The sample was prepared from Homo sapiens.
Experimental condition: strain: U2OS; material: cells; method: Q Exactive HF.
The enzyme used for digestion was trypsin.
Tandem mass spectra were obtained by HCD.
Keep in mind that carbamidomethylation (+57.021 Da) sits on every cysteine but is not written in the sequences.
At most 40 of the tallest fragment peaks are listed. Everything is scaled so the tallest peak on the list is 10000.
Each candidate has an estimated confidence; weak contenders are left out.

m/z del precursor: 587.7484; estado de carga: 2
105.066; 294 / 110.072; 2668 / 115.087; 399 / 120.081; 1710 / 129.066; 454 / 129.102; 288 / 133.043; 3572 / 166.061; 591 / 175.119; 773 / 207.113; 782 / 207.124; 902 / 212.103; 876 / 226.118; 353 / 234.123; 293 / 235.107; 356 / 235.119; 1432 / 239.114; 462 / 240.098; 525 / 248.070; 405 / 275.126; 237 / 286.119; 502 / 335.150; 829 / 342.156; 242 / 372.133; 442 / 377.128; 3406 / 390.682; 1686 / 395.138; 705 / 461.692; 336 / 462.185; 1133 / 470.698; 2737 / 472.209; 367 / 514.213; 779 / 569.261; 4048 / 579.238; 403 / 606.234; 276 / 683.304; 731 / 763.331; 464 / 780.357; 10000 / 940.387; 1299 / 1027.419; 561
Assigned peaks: 110.072 [imm H], 120.081 [imm F], 133.043 [imm C(cam)], 175.119 [y1], 207.113 [a2], 207.124 [int PH-CO], 212.103 [int PN], 235.107 [b2], 235.119 [int PH], 248.070 [int SC], 335.150 [y2], 342.156 [y5++], 372.133 [int CPN], 377.128 [b3-H2O], 390.682 [y6++], 395.138 [b3], 462.185 [y7-NH3++], 470.698 [y7++], 472.209 [y3], 514.213 [y8++], 569.261 [y4], 579.238 [parent-NH3++], 606.234 [b5], 683.304 [y5], 763.331 [y6-NH3], 780.357 [y6], 940.387 [y7], 1027.419 [y8]
Leading candidate: FSCPNPHCR
Confidence: confident, 99%
Alternative assignments: n/a
Modifications: only the fixed ones
Mass error: +1.2 ppm
Bond coverage: 8 of 8
Source protein: E3 ubiquitin-protein ligase RNF216 (RNF216, Q9NWF9)
Location: 621-629
Protein's organism: Homo sapiens
Residues the ladder does not order: none